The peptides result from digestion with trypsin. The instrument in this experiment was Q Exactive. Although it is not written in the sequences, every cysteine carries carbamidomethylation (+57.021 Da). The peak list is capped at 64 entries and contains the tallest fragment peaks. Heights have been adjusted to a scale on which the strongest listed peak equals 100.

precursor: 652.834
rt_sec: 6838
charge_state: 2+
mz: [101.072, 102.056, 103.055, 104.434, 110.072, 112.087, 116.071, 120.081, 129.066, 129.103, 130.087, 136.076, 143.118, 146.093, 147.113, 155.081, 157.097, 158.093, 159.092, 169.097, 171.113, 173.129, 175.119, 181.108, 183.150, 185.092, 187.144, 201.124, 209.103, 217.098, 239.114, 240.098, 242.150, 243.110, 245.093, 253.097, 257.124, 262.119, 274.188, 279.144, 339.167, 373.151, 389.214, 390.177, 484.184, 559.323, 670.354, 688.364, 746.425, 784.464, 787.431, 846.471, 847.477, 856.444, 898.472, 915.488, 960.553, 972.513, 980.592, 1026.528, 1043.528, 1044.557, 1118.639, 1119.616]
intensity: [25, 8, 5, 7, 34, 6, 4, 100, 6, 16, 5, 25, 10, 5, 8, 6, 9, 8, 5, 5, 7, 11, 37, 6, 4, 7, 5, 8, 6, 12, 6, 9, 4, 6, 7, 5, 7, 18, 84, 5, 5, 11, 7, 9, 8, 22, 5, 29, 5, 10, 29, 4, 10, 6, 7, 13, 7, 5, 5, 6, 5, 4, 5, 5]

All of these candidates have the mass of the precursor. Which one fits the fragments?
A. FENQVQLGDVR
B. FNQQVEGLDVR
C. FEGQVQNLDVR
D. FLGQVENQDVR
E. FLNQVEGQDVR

Candidate B: FNQQVEGLDVR. Matched fragment ions of the b and y series: 4 for A, 9 for B, 3 for C, 3 for D and 3 for E.

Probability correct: 0.99
Fragment annotation:
mz,ion
101.07,immonium Q
102.06,immonium E
112.09,immonium R-NH3
120.08,immonium F
143.12,int(GL-CO)
158.09,y1-NH3
171.11,int(GL)
175.12,y1
243.11,int(NQ)
245.09,b2-NH3
257.12,int(QQ)
262.12,b2
274.19,y2
373.15,b3-NH3
389.21,y3
390.18,b3
559.32,y5
670.35,y6-H2O
688.36,y6
787.43,y7
898.47,y8-NH3
915.49,y8
1026.53,y9-NH3